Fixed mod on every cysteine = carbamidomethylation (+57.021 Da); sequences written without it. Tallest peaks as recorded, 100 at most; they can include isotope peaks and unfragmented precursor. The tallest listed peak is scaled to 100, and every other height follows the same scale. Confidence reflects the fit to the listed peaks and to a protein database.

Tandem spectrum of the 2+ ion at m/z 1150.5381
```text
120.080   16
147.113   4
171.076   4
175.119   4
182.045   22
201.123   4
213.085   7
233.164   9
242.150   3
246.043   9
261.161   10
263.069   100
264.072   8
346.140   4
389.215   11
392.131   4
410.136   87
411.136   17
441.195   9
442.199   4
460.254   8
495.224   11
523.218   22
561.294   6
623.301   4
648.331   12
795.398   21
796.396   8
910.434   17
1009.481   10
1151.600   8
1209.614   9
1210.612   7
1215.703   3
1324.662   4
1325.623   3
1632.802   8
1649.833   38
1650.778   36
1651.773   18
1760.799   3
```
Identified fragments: 147.11 [y1 +K], 389.22 [y3 +NQ], 460.25 [y4 +A], 561.29 [y5 +T], 648.33 [y6 +S], 795.40 [y7 +F], 910.43 [y8 +D], 1009.48 [y9 +V], 1209.61 [y11 +SL], 1324.66 [y12 +D], 1649.83 [y15 +PDL], 263.07 [b2 +DM[Oxidation]], 410.14 [b3 +F], 523.22 [b4 +L], 1632.80 [y15-NH3], 1760.80 [y16-NH3], 346.14 [b3-CH4SO], 392.13 [b3-H2O], 495.22 [a4], 201.12 [int(SL)], 213.09 [int(PD)], 233.16 [int(FL-CO)], 242.15 [int(LQ)], 261.16 [int(FL)], 441.20 [int(PDLD)], 120.08 [Imm-F], 264.07 [b2 M+1], 411.14 [b3 M+1], 442.20 [int(PDLD) M+1], 796.40 [y7 M+1], 1210.61 [y11 M+1]
Putative IDs:
* DM[Oxidation]FLQPDLDSLVDFSTANQK: 99%
Mods: oxidation on M2 | Chemical formula: C100H154N24O36S | Theoretical neutral mass: 2299.0678 Da | Precursor mass error: -2.7 ppm | Intensity explained: 81% | Bond coverage: 14 of 19 | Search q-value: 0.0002 | Taxon: Rattus norvegicus | Precursor neutral mass: 2299.062 Da | Residues the ladder does not order: D1-M2, P6-L8, S10-L11, N18-Q19

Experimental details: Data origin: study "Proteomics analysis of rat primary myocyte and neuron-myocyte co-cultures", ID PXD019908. Organism of origin: Rattus norvegicus. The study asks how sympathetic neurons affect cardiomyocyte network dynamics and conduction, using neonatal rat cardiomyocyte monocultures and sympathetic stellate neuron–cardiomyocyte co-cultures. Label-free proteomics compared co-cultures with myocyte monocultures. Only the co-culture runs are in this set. Cleaved with trypsin. MS instrument: Q Exactive.